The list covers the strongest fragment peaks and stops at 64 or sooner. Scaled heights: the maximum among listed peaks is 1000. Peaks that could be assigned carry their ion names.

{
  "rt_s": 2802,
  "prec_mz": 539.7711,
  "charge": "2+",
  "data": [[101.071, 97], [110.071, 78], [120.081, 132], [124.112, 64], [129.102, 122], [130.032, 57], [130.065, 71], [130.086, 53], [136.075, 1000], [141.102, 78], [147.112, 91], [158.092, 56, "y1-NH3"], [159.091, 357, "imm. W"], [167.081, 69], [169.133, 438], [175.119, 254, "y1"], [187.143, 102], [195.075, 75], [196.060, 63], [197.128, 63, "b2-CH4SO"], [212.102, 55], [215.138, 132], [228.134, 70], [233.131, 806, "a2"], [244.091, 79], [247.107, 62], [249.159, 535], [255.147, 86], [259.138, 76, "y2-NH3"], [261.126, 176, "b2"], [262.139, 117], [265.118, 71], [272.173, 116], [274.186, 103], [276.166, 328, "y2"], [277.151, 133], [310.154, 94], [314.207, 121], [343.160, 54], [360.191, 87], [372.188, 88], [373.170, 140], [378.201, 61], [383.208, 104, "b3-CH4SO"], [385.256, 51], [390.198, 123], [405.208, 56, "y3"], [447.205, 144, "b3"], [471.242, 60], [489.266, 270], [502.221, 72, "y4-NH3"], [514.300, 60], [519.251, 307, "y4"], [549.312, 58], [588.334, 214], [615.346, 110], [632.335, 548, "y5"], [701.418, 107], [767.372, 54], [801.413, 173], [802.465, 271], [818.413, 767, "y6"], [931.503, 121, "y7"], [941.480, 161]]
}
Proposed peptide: M[Oxidation]LWLNETR - 0.99
Calculated mass: 1077.5277 Da; Precursor error: -0.1 ppm; Explained intensity: 39%; Backbone bonds with an ion: 7 of 7; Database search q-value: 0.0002; Protein match: High mobility group protein Z (HmgZ, Q06943); Position in protein: 14-21; Organism: Drosophila melanogaster; Specificity: one end was not made by the enzyme

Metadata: The analysed material came from Drosophila melanogaster. Enzyme used for proteolysis: trypsin. The instrument was Q Exactive, and the fragmentation method was HCD.